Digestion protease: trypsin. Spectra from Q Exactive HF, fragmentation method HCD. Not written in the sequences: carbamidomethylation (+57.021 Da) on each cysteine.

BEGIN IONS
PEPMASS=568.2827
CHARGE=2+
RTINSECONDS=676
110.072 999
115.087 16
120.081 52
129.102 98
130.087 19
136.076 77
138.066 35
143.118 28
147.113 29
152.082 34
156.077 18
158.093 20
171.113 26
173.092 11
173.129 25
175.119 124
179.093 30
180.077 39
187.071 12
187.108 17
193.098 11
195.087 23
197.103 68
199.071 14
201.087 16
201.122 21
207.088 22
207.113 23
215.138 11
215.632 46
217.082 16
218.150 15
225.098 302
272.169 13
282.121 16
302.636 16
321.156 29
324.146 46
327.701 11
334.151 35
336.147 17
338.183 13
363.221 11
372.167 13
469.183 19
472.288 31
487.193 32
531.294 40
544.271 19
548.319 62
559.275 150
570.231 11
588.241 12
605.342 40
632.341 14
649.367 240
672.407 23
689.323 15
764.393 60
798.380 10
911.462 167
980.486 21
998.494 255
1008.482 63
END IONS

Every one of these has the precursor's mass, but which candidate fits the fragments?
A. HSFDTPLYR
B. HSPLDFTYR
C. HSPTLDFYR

HSFDTPLYR, listed as A. Matching the b and y ions to the spectrum gives 12 for A, 6 for B and 6 for C.

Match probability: 0.99
Fragment annotation: 110.072 [Imm-H] | 225.098 [b2] | 998.494 [y8] | 649.367 [y5] | 911.462 [y7] | 559.275 [parent-H2O++] | 175.119 [y1] | 136.076 [Imm-Y] | 197.103 [a2] | 548.319 [y4] | 764.393 [y6] | 120.081 [Imm-F] | 531.294 [y4-NH3] | 487.193 [b4] | 321.156 [y2-NH3] | 207.088 [b2-H2O] | 980.486 [y8-H2O] | 158.093 [y1-NH3] | 469.183 [b4-H2O] | 217.082 [DT internal] | 199.071 [DT-H2O internal] | 632.341 [y5-NH3] | 372.167 [b3] | 338.183 [y2] | 588.241 [b5] | 570.231 [b5-H2O] | 798.380 [b7]